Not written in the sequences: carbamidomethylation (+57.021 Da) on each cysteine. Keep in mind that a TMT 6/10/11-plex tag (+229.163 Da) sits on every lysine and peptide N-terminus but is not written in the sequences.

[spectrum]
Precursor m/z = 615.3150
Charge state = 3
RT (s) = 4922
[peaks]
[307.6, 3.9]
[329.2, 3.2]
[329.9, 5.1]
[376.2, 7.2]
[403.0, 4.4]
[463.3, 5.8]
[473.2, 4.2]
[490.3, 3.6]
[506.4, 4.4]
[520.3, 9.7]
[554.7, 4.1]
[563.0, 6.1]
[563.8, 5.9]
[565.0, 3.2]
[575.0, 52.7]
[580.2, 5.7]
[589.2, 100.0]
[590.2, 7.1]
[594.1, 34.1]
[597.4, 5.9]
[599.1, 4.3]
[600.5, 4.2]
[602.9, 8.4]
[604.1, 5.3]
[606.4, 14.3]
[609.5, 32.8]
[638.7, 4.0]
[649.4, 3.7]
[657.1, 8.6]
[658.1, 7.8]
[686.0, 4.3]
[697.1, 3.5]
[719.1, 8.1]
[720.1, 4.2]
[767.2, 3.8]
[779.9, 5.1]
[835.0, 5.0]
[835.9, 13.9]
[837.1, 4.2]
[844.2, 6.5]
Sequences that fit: {"LRDYFSNPGNFER": "highly likely"}
Modified residues: only the fixed ones; Molecular formula: C80[13C]4H123N22[15N]O24; Calculated mass: 1842.9216 Da; Precursor error: +0.9 ppm; Explained intensity: 17%; Bonds covered: 3 of 12; Residues the ladder does not order: L1-S6, P8-E12
Annotated peaks: 719.1 -> y6; 506.4 -> b6++; 835.9 -> b12++; 602.9 -> b8-H2O++; 609.5 -> parent-H2O+++; 720.1 -> y6 13C

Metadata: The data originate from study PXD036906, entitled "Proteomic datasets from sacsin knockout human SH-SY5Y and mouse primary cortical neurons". Organism of origin: Mus musculus. Digestion enzyme: trypsin. Fragmentation: CID. The fragment scans are low resolution (about ±0.5 m/z).